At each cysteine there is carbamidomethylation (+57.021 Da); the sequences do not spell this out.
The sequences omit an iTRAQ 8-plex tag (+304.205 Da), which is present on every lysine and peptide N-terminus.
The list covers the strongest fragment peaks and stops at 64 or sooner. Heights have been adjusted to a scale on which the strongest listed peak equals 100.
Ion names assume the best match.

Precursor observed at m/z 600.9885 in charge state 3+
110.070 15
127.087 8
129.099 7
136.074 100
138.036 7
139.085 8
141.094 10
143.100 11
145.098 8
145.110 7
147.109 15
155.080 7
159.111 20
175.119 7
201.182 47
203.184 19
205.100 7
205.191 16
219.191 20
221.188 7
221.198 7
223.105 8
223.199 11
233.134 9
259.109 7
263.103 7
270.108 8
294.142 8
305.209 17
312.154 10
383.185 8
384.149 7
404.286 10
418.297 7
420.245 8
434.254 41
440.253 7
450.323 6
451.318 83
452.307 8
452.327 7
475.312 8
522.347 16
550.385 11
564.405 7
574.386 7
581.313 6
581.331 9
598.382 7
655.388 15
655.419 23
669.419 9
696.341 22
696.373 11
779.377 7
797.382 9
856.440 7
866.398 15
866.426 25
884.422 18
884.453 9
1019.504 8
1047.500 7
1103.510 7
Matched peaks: 136.074 Imm-Y, 434.254 b1, 451.318 y1, 581.331 b2, 598.382 y2, 655.419 y3, 696.341 b3, 779.377 b4-H2O, 797.382 b4, 866.426 b5-H2O, 884.422 b5, 1047.500 b6
Top hit: EFDTSYVGFK
Probability: 0.99
Also possible: nothing close
Modified residues: only the fixed ones
Monoisotopic mass: 1799.9555 Da
Mass error: -6.6 ppm
Bond coverage: 9 of 9
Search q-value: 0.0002
Stretches of unproven order: none

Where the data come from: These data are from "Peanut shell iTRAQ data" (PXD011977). Biological source: Arachis hypogaea. The sample: run type: fraction series; material: shell; extract: high-pH reversed-phase peptide fraction; itraq channels: mixed treatment conditions. The peptides come from proteins digested with trypsin. The instrument was TripleTOF 5600.